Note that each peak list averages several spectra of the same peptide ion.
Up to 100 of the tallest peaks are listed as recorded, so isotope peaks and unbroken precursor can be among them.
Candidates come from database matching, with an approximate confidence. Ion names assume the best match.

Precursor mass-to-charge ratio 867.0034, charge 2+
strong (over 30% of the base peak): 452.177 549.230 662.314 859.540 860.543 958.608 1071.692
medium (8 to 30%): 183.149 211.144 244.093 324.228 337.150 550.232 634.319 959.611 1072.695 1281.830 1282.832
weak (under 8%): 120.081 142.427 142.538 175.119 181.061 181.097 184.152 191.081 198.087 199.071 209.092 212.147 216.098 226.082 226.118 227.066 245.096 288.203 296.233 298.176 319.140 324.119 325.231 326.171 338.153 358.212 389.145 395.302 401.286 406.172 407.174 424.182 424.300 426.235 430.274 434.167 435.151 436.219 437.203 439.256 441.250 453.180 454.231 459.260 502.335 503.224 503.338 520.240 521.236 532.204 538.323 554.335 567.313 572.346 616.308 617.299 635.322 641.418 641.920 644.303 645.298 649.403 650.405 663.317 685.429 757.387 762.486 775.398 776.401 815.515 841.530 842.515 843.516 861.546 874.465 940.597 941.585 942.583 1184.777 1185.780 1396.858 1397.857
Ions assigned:
y(1) 175.119
y(2) 288.203
y(3) 401.286
y(4) 502.335
y(5) 649.403
y(6) 762.486
y(7) 859.540
y(7)^2+ 430.274
y(8) 958.608
y(9) 1071.692
y(10) 1184.777
y(11) 1281.830
y(11)^2+ 641.418
y(12) 1396.858
b(2) 209.092
b(3) 337.150
b(4) 452.177
b(5) 549.230
b(6) 662.314
b(7) 775.398
b(8) 874.465
y(7)-18 841.530
y(7)-17 842.515
y(8)-18 940.597
y(8)-17 941.585
b(2)-18 191.081
b(3)-18 319.140
b(4)-18 434.167
b(4)-17 435.151
b(5)-17 532.204
b(6)-18 644.303
b(7)-18 757.387
a(2) 181.097
a(4) 424.182
a(5) 521.236
a(6) 634.319
PL-28 internal 183.149
PL internal 211.144
QD-28 internal 216.098
PQ internal 226.118
QD internal 244.093
PLL internal 324.228
DPL internal 326.171
PLF internal 358.212
DPLL internal 439.256
QDPL internal 454.231
PLFT internal 459.260
PLFTL internal 572.346
PLFTLI internal 685.429
F immonium 120.081
PL-28 internal isotope 184.152
PL internal isotope 212.147
QD internal isotope 245.096
PLL internal isotope 325.231
b(3) isotope 338.153
b(4) isotope 453.180
y(4) isotope 503.338
b(5) isotope 550.232
a(6) isotope 635.322
y(11)^2+ isotope 641.920
b(6)-18 isotope 645.298
y(5) isotope 650.405
b(6) isotope 663.317
b(7) isotope 776.401
y(7)-17 isotope 843.516
y(7) isotope 860.543
y(7) 2nd isotope 861.546
y(8)-17 isotope 942.583
y(8) isotope 959.611
y(9) isotope 1072.695
y(10) isotope 1185.780
y(11) isotope 1282.832
y(12) isotope 1397.857
Sequence: Q[Gln->pyro-Glu]PQDPLLVPLFTLIR
Certainty: 0.99
Mods: cyclisation to pyroglutamate on Q1
Molecular formula: C83H133N19O21
Intensity explained: 95%
Cleavages seen: 13 of 14
Organism: Escherichia coli
Stretches of unproven order: Q1-P2

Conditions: Taxonomy: Escherichia coli. Precursors were fragmented using HCD.